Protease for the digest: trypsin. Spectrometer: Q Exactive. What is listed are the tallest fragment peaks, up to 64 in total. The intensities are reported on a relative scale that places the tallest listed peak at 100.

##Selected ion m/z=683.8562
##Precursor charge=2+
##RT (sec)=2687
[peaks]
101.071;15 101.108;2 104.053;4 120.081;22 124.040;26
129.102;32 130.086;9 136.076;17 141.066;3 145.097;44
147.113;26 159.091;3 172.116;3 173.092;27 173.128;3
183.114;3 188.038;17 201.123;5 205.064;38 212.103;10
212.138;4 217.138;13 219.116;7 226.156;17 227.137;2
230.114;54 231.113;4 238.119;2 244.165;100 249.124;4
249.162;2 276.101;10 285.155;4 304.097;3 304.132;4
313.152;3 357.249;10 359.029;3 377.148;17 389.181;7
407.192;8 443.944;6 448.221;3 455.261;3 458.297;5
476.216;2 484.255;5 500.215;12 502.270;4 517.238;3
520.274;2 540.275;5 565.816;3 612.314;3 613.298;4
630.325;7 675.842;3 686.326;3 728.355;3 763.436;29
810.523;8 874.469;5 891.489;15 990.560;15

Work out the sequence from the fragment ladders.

The 2+ precursor at m/z 683.8562 corresponds to a neutral mass of 1365.698 Da.

For the y series, read from the C-terminus and start from water plus a proton (19.018):
y1 147.113: +128.095 = K
y2 244.165: +97.052 = P
y3 357.249: +113.084 = L/I
y4 458.297: +101.048 = T
y(n) 763.436: +305.139 = a gap that this step does not resolve
y(n) 891.489: +128.053 = Q
y(n) 990.560: +99.071 = V
Delta (MH+ - last y): 376.15 = a gap that this step does not resolve

Beginning at a proton (1.007), read the b ions from the N-terminus:
b2 173.092: +172.085 = maybe A + T; order not shown
b3 230.114: +57.022 = G
b4 377.148: +147.034 = M(+15.99)
b5 476.216: +99.068 = V

That gives (172.085 Da)GM(ox)VQ(305.139 Da)TLPK; these steps do not settle the rest. L is written for L/I.

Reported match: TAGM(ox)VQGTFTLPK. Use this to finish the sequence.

The gap of 172.085 is TA, calculated 172.085.
The gap of 305.139 is GTF, calculated 305.138.
The whole peptide comes to 1365.696 Da, against 1365.698 measured.

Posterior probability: 0.99
Peak assignments: y1 (147.113), y2 (244.165), y3 (357.249), y4 (458.297), y7 (763.436), y8 (891.489), y9 (990.560), b2 (173.092), b3 (230.114), b4 (377.148), b5 (476.216), y1-H2O (129.102), y1-NH3 (130.086), y2-H2O (226.156), y2-NH3 (227.137), y8-NH3 (874.469), b3-H2O (212.103), b4-CH4SO (313.152), b6-CH4SO (540.275), a2 (145.097), a5 (448.221), int(GM(ox)) (205.064), int(TF-H2O) (231.113), int(TF) (249.124), int(AGM(ox)) (276.101), int(VQG) (285.155), int(GM(ox)V) (304.132), int(GTFT) (407.192), imm. Q (101.071), imm. K (101.108), imm. M (104.053), imm. F (120.081)